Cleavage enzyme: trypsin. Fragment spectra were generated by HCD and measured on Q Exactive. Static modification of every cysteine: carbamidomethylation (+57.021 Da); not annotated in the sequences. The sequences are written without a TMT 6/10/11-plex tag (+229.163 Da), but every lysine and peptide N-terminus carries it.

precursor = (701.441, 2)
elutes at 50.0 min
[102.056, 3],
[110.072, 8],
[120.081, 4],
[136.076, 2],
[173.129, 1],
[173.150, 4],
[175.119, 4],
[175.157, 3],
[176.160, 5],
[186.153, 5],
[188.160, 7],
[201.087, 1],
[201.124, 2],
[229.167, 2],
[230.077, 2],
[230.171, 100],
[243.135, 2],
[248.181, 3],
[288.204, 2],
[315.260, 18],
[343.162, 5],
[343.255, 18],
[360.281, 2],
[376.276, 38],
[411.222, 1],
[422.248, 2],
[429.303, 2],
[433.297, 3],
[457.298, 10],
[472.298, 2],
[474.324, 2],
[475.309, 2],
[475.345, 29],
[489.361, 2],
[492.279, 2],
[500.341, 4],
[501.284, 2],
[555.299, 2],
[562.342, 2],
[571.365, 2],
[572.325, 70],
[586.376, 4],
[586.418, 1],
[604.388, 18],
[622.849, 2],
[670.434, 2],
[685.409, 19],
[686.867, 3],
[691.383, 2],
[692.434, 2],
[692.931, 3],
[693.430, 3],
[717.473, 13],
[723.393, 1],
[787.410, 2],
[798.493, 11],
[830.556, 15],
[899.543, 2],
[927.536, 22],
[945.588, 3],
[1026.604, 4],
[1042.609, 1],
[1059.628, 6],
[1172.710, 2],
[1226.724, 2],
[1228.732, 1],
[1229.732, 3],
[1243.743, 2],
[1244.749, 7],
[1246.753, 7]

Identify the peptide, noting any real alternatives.
INDIIEVK
Conf.: 99%

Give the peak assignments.
230.17 [cleaved tag], 572.33 [b3], 376.28 [y1], 475.35 [y2], 927.54 [b6], 685.41 [b4], 343.26 [b1], 604.39 [y3], 315.26 [a1], 830.56 [y5], 717.47 [y4], 798.49 [b5], 457.30 [b2], 1059.63 [y7], 343.16 [NDI internal], 1026.60 [b7], 586.38 [y3-H2O], 693.43 [prec-NH3(2+) M+1], 945.59 [y6], 692.93 [prec-NH3(2+)], 102.06 [imm E], 243.14 [IE internal], 230.08 [ND internal], 899.54 [a6], 555.30 [b3-NH3], 429.30 [a2], 692.43 [prec-H2O(2+)], 1042.61 [y7-NH3]

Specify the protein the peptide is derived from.
Unconventional myosin-Id (Myo1d, Q5SYD0), residues 359 to 366.

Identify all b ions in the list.
b1, b2, b3, b4, b5, b6 and b7.

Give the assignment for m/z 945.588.
Ion: y6. m/z: 945.588. Corresponds to the last 6 residues (DIIEVK), charge 1+.